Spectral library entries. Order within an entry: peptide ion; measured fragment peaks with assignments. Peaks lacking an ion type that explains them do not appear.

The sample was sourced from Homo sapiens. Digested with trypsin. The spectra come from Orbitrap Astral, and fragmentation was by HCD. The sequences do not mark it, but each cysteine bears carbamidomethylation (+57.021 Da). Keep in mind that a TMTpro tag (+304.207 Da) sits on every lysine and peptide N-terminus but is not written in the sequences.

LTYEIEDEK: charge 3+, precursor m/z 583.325
811.452 [1000] b(4);
451.320 [553] y(1);
682.409 [470] b(3);
580.363 [358] y(2);
695.391 [344] y(3);
519.345 [320] b(2);
136.076 [265] Y immonium;
418.297 [232] b(1);
305.216 [157] tag ion;
824.431 [133] y(4);
390.306 [119] a(1);
562.353 [113] y(2)-H2O;
664.402 [83] b(3)-H2O
Estimated probability: 99%

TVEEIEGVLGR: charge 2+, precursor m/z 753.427
501.311 [1000] y(5);
1062.564 [939] b(7);
743.436 [645] y(7);
175.120 [596] y(1);
1100.583 [271] y(10);
505.326 [258] b(2);
406.265 [233] b(1);
232.141 [230] y(2);
630.351 [218] y(6);
270.180 [206] internal-GVL;
1001.534 [197] y(9)
Estimated probability: 99%

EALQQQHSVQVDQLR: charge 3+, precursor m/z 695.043
944.512 [1000] y(8);
1081.572 [792] y(9);
505.294 [665] b(2);
618.376 [616] b(3);
110.071 [530] H immonium;
416.260 [373] y(3);
857.478 [349] y(7);
746.436 [330] b(4);
175.118 [280] y(1);
874.492 [237] b(5);
604.819 [190] b(8)-H2O^2;
434.256 [187] b(1);
758.414 [183] y(6);
1002.552 [155] b(6);
689.038 [137] p-H2O^3;
630.352 [117] y(5);
1209.640 [110] y(10);
271.175 [109] y(2)-NH3;
825.436 [109] y(14)^2;
613.829 [103] b(8)^2;
834.436 [99] b(12)^2;
654.358 [95] b(9)-H2O^2;
741.383 [87] y(6)-NH3;
531.286 [85] y(4);
257.123 [79] internal-QQ;
718.443 [77] a(4);
541.287 [73] y(9)^2;
570.315 [70] b(7)^2;
1337.696 [69] y(11);
158.092 [66] y(1)-NH3
Estimated probability: 99%